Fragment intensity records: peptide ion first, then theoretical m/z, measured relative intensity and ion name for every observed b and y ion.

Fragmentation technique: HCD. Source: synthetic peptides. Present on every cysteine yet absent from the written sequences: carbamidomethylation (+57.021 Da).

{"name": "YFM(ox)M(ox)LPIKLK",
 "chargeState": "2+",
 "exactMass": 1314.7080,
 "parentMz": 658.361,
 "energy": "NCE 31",
 "peakList": {"147.1128": [34.01, "y1"],"260.1969": [37.99, "y2"],"311.1390": [30.00, "b2"],"388.2918": [32.01, "y3"],"429.7777": [2.00, "y7²⁺"],"458.1744": [29.00, "b3"],"501.3759": [5.00, "y4"],"503.2954": [50.00, "y8²⁺"],"576.8296": [46.00, "y9²⁺"],"598.4286": [100.00, "y5"],"605.2098": [18.99, "b4"],"711.5127": [32.01, "y6"],"718.2939": [20.00, "b5"],"815.3466": [5.00, "b6"],"858.5481": [37.99, "y7"],"928.4307": [8.00, "b7"],"1005.5835": [37.01, "y8"],"1056.5256": [3.00, "b8"],"1169.6097": [5.00, "b9"]}}

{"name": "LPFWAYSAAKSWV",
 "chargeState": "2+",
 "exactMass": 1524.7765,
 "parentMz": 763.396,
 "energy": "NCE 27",
 "peakList": {"118.0863": [8.00, "y1"],"211.1441": [89.99, "b2"],"304.1656": [46.00, "y2"],"358.2125": [83.98, "b3"],"391.1976": [24.00, "y3"],"519.2925": [39.99, "y4"],"544.2918": [52.98, "b4"],"590.3297": [28.00, "y5"],"611.8164": [45.00, "b11²⁺"],"615.3289": [54.00, "b5"],"661.3668": [36.01, "y6"],"704.8561": [56.98, "b12²⁺"],"706.8535": [100.00, "y12²⁺"],"748.3988": [60.99, "y7"],"778.3923": [36.01, "b6"],"865.4243": [34.01, "b7"],"911.4622": [96.00, "y8"],"936.4614": [20.00, "b8"],"982.4993": [96.00, "y9"],"1007.4985": [41.99, "b9"],"1135.5935": [30.00, "b10"],"1168.5786": [64.99, "y10"],"1222.6255": [34.01, "b11"],"1315.6470": [38.99, "y11"]}}

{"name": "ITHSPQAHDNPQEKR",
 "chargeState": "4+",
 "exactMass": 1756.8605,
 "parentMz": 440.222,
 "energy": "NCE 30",
 "peakList": {"152.1106": [5.00, "y2²⁺"],"175.1190": [31.01, "y1"],"215.1390": [22.00, "b2"],"303.2139": [42.99, "y2"],"329.1876": [60.01, "y5²⁺"],"332.6743": [2.00, "b6²⁺"],"341.8371": [18.01, "y8³⁺"],"352.1979": [9.00, "b3"],"365.5161": [7.00, "y9³⁺"],"386.2090": [18.01, "y6²⁺"],"408.2023": [7.00, "y10³⁺"],"432.2565": [58.01, "y3"],"439.2299": [9.00, "b4"],"440.5532": [32.01, "y11³⁺"],"443.7225": [18.99, "y7²⁺"],"469.5639": [43.99, "y12³⁺"],"494.2358": [9.00, "b9²⁺"],"512.2520": [41.99, "y8²⁺"],"515.2502": [100.00, "y13³⁺"],"547.7705": [30.00, "y9²⁺"],"548.9327": [39.99, "y14³⁺"],"551.2573": [37.01, "b10²⁺"],"560.3151": [18.99, "y4"],"599.7836": [5.00, "b11²⁺"],"611.7998": [12.00, "y10²⁺"],"657.3679": [52.00, "y5"],"660.3262": [79.00, "y11²⁺"],"703.8422": [83.98, "y12²⁺"],"735.3784": [2.00, "b7"],"771.4108": [32.01, "y6"],"886.4377": [27.00, "y7"],"1023.4966": [8.00, "y8"],"1094.5337": [6.00, "y9"]}}

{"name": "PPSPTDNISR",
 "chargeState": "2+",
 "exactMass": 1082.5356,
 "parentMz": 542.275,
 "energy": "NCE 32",
 "peakList": {"175.1190": [18.01, "y1"],"195.1128": [14.00, "b2"],"262.1510": [4.00, "y2"],"282.1448": [25.00, "b3"],"375.2350": [2.00, "y3"],"401.7063": [91.99, "y7²⁺"],"445.2223": [21.00, "y8²⁺"],"489.2780": [35.01, "y4"],"493.7487": [58.98, "y9²⁺"],"595.2722": [14.00, "b6"],"604.3049": [12.00, "y5"],"705.3526": [18.01, "y6"],"709.3151": [4.00, "b7"],"802.4053": [100.00, "y7"],"822.3992": [4.00, "b8"],"889.4374": [60.01, "y8"],"909.4312": [4.00, "b9"],"986.4902": [83.01, "y9"]}}

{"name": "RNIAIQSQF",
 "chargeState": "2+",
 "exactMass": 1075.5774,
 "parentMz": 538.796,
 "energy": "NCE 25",
 "peakList": {"166.0863": [24.00, "y1"],"228.1399": [2.00, "b4²⁺"],"271.1513": [1.00, "b2"],"284.6819": [12.00, "b5²⁺"],"294.1448": [13.00, "y2"],"348.7112": [27.00, "b6²⁺"],"381.1768": [18.01, "y3"],"384.2354": [10.00, "b3"],"392.2272": [20.00, "b7²⁺"],"455.2725": [35.01, "b4"],"509.2354": [12.00, "y4"],"568.3566": [91.02, "b5"],"622.3195": [3.00, "y5"],"693.3566": [2.00, "y6"],"696.4152": [100.00, "b6"],"783.4471": [31.01, "b7"],"911.5057": [31.01, "b8"]}}